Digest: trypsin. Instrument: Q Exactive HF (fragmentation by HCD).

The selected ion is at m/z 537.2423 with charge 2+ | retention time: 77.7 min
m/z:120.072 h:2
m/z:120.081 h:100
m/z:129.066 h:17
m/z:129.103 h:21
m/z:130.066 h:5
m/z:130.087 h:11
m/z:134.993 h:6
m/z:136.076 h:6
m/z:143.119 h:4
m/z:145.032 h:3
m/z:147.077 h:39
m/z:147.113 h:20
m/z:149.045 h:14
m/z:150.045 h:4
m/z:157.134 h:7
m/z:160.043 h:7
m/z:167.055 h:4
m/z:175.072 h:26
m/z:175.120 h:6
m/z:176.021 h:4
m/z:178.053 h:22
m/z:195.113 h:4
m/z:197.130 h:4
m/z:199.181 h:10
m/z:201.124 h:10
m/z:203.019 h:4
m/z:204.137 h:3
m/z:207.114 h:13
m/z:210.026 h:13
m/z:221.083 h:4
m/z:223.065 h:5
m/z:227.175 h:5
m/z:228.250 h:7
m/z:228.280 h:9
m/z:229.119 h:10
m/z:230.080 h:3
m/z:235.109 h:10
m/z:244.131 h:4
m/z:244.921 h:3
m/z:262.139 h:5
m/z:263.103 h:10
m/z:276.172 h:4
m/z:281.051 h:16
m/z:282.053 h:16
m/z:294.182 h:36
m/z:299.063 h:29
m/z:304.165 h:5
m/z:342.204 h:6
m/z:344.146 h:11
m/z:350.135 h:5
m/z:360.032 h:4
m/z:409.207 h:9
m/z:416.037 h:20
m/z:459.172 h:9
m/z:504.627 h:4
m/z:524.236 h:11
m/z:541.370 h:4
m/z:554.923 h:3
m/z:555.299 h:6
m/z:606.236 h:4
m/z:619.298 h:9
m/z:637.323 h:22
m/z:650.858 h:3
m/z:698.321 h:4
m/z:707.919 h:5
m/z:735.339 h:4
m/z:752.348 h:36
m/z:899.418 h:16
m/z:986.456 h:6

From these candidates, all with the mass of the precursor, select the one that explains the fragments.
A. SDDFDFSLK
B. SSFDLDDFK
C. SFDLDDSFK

B fits best.

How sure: 0.99
Assignments: y1+ = 147.113, y2+ = 294.182, y3+ = 409.207, y4+ = 524.236, y5+ = 637.323, y6+ = 752.348, y7+ = 899.418, y8+ = 986.456, b2+ = 175.072, y1-H2O+ = 129.103, y1-NH3+ = 130.087, y2-H2O+ = 276.172, a2+ = 147.077, internal DL-CO = 201.124, internal SF-CO = 207.114, internal DL = 229.119, internal SF = 235.109, internal FD = 263.103, internal DLD = 344.146, internal SFD = 350.135, internal DLDD = 459.172, imm(F) = 120.081